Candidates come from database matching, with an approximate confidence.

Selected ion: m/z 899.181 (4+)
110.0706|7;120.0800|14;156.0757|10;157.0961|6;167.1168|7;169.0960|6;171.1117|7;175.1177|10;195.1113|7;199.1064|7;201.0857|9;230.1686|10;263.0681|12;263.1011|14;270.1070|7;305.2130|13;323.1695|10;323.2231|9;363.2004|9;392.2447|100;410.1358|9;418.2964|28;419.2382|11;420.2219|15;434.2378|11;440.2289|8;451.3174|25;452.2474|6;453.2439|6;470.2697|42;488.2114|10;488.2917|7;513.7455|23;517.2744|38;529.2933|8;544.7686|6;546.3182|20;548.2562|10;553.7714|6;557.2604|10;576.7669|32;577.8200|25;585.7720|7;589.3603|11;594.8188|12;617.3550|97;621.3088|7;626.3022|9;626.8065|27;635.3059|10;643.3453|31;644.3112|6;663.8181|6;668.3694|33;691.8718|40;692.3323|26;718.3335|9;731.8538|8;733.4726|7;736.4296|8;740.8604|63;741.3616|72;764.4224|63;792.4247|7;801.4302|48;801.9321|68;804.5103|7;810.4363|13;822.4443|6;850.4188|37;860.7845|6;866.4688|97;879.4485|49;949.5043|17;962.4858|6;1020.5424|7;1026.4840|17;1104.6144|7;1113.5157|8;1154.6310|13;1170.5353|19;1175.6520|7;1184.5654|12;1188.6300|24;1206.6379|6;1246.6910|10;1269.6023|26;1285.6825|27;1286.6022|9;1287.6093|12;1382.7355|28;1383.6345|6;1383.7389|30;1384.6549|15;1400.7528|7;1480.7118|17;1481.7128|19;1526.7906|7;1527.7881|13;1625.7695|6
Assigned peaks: y1 +R = 175.1177, y4 +PPT = 470.2697, y6 +PT = 668.3694, y8 +PT = 866.4688, y12 = 1286.6022, y13++ +P = 692.3323, y14 +P = 1480.7118, y14++ = 740.8604, b1 +[TMTpro]-S = 392.2447, b3 +PG = 546.3182, b4 +A = 617.3550, b5 +F = 764.4224, b6 +D = 879.4485, b7 +M[Oxidation] = 1026.4840, b8 +S = 1113.5157, b9 +G = 1170.5353, b10 +V = 1269.6023, b12 +GG = 1383.6345, y4-NH3 = 453.2439, y9-H3PO4 = 949.5043, y10-H3PO4 = 1020.5424, y12-H3PO4 = 1188.6300, y12-H3PO4++ = 594.8188, y13-H3PO4 = 1285.6825, y13-H3PO4++ = 643.3453, y14-H3PO4 = 1382.7355, y14-H3PO4++ = 691.8718, y14-H2O++ = 731.8538, y16-H3PO4 = 1526.7906, b7-CH4SO = 962.4858, a4 = 589.3603, a5 = 736.4296, int GV = 157.0961, int PP-CO = 167.1168, int PA = 169.0960, int PT-CO = 171.1117, int PP = 195.1113, int PT = 199.1064, int AE = 201.0857, int DM[Oxidation] = 263.0681, int FD = 263.1011, int PPPA = 363.2004, int FDM[Oxidation] = 410.1358, int PPPAA = 434.2378, int PGAFD = 488.2114, imm(F) = 120.0800, whole tag = 305.2130, y14++ isotope = 741.3616, y12 isotope = 1287.6093, y14-H3PO4 isotope = 1383.7389, y14 isotope = 1481.7128
Candidate: [TMTpro]-SPGAFDM[Oxidation]SGVGGSLAESVGSPPPAAT[Phospho]PTPTPPTR
Estimated confidence: 98%
Theoretical neutral mass: 3592.7081 Da
Bonds covered: 17 of 33
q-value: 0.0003
Neutral mass: 3592.695 Da
Order not fixed by the main ion series: P2-G3, S13-S20, P23-T26, P27-T28, P29-T30, P31-T33

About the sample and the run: The sample: fraction: 1. Cleaved with trypsin. Dissociation method: HCD.